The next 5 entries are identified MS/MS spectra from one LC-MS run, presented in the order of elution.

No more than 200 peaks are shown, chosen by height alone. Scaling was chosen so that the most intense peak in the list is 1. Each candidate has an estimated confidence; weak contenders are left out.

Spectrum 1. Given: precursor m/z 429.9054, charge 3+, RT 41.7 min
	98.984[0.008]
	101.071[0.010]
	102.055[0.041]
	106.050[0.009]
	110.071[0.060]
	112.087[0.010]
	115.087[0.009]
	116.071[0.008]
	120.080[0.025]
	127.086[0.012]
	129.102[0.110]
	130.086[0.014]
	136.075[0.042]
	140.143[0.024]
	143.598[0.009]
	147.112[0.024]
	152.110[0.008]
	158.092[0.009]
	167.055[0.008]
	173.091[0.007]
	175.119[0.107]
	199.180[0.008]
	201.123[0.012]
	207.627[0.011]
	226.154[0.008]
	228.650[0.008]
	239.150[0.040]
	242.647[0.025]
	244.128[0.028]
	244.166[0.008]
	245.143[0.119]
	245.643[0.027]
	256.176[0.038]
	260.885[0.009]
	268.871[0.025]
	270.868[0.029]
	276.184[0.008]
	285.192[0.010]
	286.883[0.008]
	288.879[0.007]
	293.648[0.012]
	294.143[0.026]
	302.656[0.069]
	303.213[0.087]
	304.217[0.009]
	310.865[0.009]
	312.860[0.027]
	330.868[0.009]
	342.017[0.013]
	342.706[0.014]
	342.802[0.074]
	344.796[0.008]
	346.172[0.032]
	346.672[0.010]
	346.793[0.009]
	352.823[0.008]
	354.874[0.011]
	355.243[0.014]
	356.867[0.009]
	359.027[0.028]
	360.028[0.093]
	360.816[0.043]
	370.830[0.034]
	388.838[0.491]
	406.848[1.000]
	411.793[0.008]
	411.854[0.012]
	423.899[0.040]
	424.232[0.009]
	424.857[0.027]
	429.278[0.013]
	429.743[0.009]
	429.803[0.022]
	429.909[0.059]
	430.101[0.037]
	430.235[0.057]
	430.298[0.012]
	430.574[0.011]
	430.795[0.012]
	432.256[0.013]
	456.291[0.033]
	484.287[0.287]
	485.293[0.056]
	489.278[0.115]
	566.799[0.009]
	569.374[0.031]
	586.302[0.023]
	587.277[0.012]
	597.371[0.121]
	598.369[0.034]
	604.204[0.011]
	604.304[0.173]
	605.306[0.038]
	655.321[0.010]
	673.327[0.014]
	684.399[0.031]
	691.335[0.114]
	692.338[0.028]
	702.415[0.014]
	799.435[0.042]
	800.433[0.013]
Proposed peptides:
1. DLIAERTGEKR	0.90
Calculated monoisotopic mass: 1286.6943 Da; Bonds covered: 4 of 10; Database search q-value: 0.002; Residues whose order the peaks leave open: D1-T7
Peak assignments: 175.119 = y1 | 303.213 = y2 | 152.110 = y2 2+ | 432.256 = y3 | 489.278 = y4 | 245.143 = y4 2+ | 799.435 = b7 | 158.092 = y1-NH3 | 143.598 = y2-NH3 2+ | 207.627 = y3-H2O 2+ | 201.123 = a2 | 423.899 = p-H2O 3+ | 102.055 = Imm-E | 112.087 = Imm-R-NH3 | 245.643 = y4 2+ 13C | 304.217 = y2 13C | 424.232 = p-H2O 3+ 13C | 800.433 = b7 13C

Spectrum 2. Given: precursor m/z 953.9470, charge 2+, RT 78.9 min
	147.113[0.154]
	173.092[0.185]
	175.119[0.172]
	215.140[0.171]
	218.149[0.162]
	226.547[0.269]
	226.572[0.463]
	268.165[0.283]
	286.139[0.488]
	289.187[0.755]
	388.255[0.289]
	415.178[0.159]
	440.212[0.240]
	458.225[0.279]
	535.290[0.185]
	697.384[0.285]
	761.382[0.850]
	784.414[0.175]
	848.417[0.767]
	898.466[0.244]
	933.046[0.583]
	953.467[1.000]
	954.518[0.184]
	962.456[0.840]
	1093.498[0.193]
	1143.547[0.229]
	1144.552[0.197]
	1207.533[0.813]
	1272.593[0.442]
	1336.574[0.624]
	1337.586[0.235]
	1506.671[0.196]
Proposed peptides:
1. ATIDGLENMNSPEM[+15.9949]VAAK	0.99
Calculated monoisotopic mass: 1905.8812 Da; Bonds covered: 14 of 17; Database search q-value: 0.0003; Residues whose order the peaks leave open: A1-T2, I3-D4, P12-E13
Peak assignments: 147.113 = y1 | 218.149 = y2 | 289.187 = y3 | 388.255 = y4 | 535.290 = y5 | 761.382 = y7 | 848.417 = y8 | 962.456 = y9 | 1093.498 = y10 | 1207.533 = y11 | 1336.574 = y12 | 1506.671 = y14 | 173.092 = b2 | 458.225 = b5 | 697.384 = y7-CH4SO | 784.414 = y8-CH4SO | 898.466 = y9-CH4SO | 1143.547 = y11-CH4SO | 1272.593 = y12-CH4SO | 268.165 = b3-H2O | 440.212 = b5-H2O | 215.140 = internal-TI | 286.139 = internal-IDG | 415.178 = internal-DGLE | 1144.552 = y11-CH4SO 13C | 1337.586 = y12 13C

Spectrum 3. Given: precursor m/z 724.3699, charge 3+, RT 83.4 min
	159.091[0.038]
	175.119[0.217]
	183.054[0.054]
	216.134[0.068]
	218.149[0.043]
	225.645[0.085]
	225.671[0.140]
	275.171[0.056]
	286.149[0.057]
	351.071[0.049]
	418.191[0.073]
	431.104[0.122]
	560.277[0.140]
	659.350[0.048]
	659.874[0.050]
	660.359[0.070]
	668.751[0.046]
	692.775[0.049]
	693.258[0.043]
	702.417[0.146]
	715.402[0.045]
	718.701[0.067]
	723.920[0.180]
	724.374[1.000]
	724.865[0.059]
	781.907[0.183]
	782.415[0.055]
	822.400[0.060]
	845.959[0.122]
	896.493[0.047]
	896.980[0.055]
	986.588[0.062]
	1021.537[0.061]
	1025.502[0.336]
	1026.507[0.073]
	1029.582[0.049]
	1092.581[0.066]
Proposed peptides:
1. ESYTKEDLLASGRGELFGAK	0.90
Calculated monoisotopic mass: 2170.0906 Da; Bonds covered: 8 of 19; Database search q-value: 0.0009; Residues whose order the peaks leave open: E1-Y3, E6-D7, S11-F17, A19-K20
Peak assignments: 218.149 = y2 | 275.171 = y3 | 1021.537 = y10 | 1092.581 = y11 | 659.874 = y13 2+ | 781.907 = y15 2+ | 845.959 = y16 2+ | 896.493 = y17 2+ | 718.701 = p-NH3 3+ | 724.374 = p 3+ | 782.415 = y15 2+ 13C

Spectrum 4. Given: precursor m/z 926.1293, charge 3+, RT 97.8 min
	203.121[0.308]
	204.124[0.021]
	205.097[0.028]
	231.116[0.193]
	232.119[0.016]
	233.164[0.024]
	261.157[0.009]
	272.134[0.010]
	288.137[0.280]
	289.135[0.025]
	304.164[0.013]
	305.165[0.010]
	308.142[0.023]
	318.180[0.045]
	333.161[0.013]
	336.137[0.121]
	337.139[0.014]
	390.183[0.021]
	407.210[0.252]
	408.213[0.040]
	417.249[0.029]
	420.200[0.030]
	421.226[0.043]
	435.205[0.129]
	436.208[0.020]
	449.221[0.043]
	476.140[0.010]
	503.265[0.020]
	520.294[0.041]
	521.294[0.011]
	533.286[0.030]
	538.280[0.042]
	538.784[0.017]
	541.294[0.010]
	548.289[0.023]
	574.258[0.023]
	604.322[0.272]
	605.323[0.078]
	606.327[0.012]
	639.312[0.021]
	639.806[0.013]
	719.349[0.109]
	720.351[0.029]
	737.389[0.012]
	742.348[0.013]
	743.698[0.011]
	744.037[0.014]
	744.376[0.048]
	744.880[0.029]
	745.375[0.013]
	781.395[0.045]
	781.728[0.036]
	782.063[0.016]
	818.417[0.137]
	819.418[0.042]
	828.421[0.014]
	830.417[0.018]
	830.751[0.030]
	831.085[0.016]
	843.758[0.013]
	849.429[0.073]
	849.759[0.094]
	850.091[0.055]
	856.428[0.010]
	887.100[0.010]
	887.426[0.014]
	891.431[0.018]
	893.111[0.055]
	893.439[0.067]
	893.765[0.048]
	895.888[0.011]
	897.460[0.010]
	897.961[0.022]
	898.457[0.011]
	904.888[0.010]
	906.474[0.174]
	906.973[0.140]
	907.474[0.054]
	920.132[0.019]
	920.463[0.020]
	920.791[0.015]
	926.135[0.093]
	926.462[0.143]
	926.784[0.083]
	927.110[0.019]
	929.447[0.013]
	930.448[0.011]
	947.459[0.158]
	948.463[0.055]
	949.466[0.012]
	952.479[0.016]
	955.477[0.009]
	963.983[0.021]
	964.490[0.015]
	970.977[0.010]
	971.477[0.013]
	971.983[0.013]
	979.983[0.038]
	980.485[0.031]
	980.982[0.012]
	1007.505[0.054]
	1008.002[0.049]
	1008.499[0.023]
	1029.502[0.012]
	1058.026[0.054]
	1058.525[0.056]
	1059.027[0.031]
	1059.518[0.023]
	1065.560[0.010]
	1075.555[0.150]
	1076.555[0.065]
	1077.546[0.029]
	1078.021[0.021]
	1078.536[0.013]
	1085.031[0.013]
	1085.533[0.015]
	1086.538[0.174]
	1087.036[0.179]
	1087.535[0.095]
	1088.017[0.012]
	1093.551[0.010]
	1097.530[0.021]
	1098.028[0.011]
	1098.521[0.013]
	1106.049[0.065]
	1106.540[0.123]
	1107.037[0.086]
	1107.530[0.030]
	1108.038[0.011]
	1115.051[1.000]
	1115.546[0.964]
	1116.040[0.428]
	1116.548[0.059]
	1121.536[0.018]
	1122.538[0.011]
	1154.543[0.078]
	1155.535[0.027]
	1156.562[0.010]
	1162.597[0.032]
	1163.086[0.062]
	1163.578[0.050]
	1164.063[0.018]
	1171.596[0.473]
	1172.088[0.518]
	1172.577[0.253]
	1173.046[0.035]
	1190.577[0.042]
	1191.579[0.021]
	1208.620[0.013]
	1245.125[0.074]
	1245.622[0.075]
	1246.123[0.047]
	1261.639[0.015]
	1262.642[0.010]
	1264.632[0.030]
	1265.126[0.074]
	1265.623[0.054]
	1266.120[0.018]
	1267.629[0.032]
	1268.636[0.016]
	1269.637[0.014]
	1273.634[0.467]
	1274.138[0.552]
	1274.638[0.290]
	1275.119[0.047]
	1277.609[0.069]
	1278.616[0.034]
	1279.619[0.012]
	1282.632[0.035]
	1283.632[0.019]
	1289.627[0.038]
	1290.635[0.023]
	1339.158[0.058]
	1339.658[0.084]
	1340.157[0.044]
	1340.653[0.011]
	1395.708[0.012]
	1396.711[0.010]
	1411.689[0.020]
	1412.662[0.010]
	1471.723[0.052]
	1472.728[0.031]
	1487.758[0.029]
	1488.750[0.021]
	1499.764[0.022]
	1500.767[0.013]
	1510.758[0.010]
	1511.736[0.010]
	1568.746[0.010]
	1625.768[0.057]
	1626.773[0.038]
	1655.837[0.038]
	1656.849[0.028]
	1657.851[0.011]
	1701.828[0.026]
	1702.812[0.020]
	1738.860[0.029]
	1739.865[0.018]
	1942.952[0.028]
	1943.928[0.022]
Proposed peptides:
1. VMGFIGGTSDRPAPISDKEVDAIMNR	0.99
Calculated monoisotopic mass: 2775.3684 Da; Bonds covered: 21 of 25; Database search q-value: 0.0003; Residues whose order the peaks leave open: P12-A13, P14-I15, M24-R26
Peak assignments: 420.200 = y3 | 533.286 = y4 | 604.322 = y5 | 719.349 = y6 | 818.417 = y7 | 947.459 = y8 | 1075.555 = y9 | 538.280 = y9 2+ | 1190.577 = y10 | 1277.609 = y11 | 639.312 = y11 2+ | 1487.758 = y13 | 744.376 = y13 2+ | 1655.837 = y15 | 828.421 = y15 2+ | 906.474 = y16 2+ | 963.983 = y17 2+ | 1007.505 = y18 2+ | 1058.026 = y19 2+ | 1086.538 = y20 2+ | 1115.051 = y21 2+ | 1171.596 = y22 2+ | 1245.125 = y23 2+ | 830.417 = y23 3+ | 1273.634 = y24 2+ | 849.429 = y24 3+ | 1339.158 = y25 2+ | 893.111 = y25 3+ | 231.116 = b2 | 288.137 = b3 | 435.205 = b4 | 548.289 = b5 | 1121.536 = b11 | 1289.627 = b13 | 1499.764 = b15 | 1701.828 = b17 | 979.983 = b19 2+ | 272.134 = y2-NH3 | 929.447 = y8-H2O | 897.460 = y16-H2O 2+ | 897.961 = y16-NH3 2+ | 955.477 = y17-NH3 2+ | 1106.049 = y21-H2O 2+ | 1106.540 = y21-NH3 2+ | 1163.086 = y22-NH3 2+ | 1264.632 = y24-H2O 2+ | 1265.126 = y24-NH3 2+ | 970.977 = b19-H2O 2+ | 1078.021 = b21-H2O 2+ | 203.121 = a2 | 407.210 = a4 | 520.294 = a5 | 1093.551 = a11 | 1261.639 = a13 | 920.132 = p-H2O 3+ | 205.097 = internal-GF | 233.164 = internal-FI-CO | 261.157 = internal-FI | 318.180 = internal-GFI | 336.137 = internal-MGF | 449.221 = internal-MGFI | 541.294 = internal-PISDK | 204.124 = a2 13C | 232.119 = b2 13C | 337.139 = internal-MGF 13C | 408.213 = a4 13C | 436.208 = b4 13C | 521.294 = a5 13C | 538.784 = y9 2+ 13C | 605.323 = y5 13C | 606.327 = y5 13C2 | 720.351 = y6 13C | 744.880 = y13 2+ 13C | 819.418 = y7 13C | 830.751 = y23 3+ 13C | 831.085 = y23 3+ 13C2 | 849.759 = y24 3+ 13C | 850.091 = y24 3+ 13C2 | 893.439 = y25 3+ 13C | 893.765 = y25 3+ 13C2 | 898.457 = y16-NH3 2+ 13C | 906.973 = y16 2+ 13C | 907.474 = y16 2+ 13C2 | 920.463 = p-H2O 3+ 13C | 920.791 = p-H2O 3+ 13C2 | 930.448 = y8-H2O 13C | 948.463 = y8 13C | 949.466 = y8 13C2 | 964.490 = y17 2+ 13C | 971.477 = b19-H2O 2+ 13C | 971.983 = b19-H2O 2+ 13C2 | 980.485 = b19 2+ 13C | 980.982 = b19 2+ 13C2 | 1008.002 = y18 2+ 13C | 1008.499 = y18 2+ 13C2 | 1058.525 = y19 2+ 13C | 1059.027 = y19 2+ 13C2 | 1076.555 = y9 13C | 1087.036 = y20 2+ 13C | 1087.535 = y20 2+ 13C2 | 1107.037 = y21-NH3 2+ 13C | 1107.530 = y21-NH3 2+ 13C2 | 1108.038 = y21-NH3 2+ 13C3 | 1115.546 = y21 2+ 13C | 1116.040 = y21 2+ 13C2 | 1116.548 = y21 2+ 13C3 | 1122.538 = b11 13C | 1163.578 = y22-NH3 2+ 13C | 1172.088 = y22 2+ 13C | 1191.579 = y10 13C | 1245.622 = y23 2+ 13C | 1246.123 = y23 2+ 13C2 | 1262.642 = a13 13C | 1265.623 = y24-NH3 2+ 13C | 1266.120 = y24-NH3 2+ 13C2 | 1274.138 = y24 2+ 13C | 1274.638 = y24 2+ 13C2 | 1278.616 = y11 13C | 1279.619 = y11 13C2 | 1290.635 = b13 13C | 1339.658 = y25 2+ 13C | 1340.157 = y25 2+ 13C2 | 1340.653 = y25 2+ 13C3 | 1488.750 = y13 13C | 1500.767 = b15 13C | 1656.849 = y15 13C | 1657.851 = y15 13C2

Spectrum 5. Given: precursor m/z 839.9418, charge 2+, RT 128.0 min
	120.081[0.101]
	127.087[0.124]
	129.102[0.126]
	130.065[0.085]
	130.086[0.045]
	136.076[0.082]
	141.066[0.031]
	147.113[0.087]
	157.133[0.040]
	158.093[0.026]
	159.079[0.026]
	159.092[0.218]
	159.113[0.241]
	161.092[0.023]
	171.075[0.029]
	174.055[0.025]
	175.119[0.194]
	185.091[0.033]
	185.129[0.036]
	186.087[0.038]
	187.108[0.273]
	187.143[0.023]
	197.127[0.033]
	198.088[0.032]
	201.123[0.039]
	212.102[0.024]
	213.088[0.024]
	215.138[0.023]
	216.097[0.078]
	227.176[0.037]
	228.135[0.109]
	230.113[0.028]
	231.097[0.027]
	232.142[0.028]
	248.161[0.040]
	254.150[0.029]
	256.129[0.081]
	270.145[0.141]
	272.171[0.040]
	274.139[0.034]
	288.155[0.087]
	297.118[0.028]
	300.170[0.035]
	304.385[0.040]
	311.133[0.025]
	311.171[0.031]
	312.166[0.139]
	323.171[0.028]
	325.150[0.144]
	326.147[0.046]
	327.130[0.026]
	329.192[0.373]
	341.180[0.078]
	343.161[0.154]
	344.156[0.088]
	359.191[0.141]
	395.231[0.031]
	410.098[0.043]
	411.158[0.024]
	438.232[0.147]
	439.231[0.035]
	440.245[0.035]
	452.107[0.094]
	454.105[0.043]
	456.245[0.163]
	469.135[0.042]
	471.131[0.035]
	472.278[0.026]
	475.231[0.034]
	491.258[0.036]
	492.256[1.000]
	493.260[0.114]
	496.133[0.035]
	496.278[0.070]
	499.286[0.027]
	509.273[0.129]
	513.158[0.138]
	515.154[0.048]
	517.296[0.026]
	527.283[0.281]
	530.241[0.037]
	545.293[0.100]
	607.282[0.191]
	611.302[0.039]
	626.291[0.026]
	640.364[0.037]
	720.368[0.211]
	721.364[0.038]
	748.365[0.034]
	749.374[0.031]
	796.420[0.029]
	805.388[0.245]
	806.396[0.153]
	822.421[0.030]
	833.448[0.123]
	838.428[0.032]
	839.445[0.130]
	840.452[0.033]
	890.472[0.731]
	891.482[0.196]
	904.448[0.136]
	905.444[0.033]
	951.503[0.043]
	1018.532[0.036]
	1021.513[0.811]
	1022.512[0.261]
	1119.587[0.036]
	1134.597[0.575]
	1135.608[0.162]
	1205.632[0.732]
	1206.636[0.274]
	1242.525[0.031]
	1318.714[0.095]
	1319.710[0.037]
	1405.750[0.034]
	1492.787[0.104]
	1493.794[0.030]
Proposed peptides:
1. SVSSLAIMGLIDFP[+15.9949]GR	0.99
Calculated monoisotopic mass: 1677.8760 Da; Bonds covered: 13 of 15; Residues whose order the peaks leave open: S1-V2, F13-P14
Peak assignments: 175.119 = y1 | 232.142 = y2 | 492.256 = y4 | 607.282 = y5 | 720.368 = y6 | 833.448 = y7 | 890.472 = y8 | 1021.513 = y9 | 1134.597 = y10 | 1205.632 = y11 | 1318.714 = y12 | 1405.750 = y13 | 1492.787 = y14 | 187.108 = b2 | 274.139 = b3 | 545.293 = b6 | 158.093 = y1-NH3 | 475.231 = y4-NH3 | 256.129 = b3-H2O | 343.161 = b4-H2O | 456.245 = b5-H2O | 527.283 = b6-H2O | 640.364 = b7-H2O | 159.113 = a2 | 517.296 = a6 | 157.133 = internal-LA-CO | 171.075 = internal-P[+15.9949]G | 185.129 = internal-LA | 201.123 = internal-SL | 227.176 = internal-LI | 270.145 = internal-SSL-H2O | 288.155 = internal-SSL | 359.191 = internal-SSLA | 120.081 = Imm-F | 493.260 = y4 13C | 891.482 = y8 13C | 1022.512 = y9 13C | 1135.608 = y10 13C | 1206.636 = y11 13C | 1319.710 = y12 13C | 1493.794 = y14 13C

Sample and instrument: The digestion used trypsin. MS/MS on Q Exactive HF, fragmentation by HCD.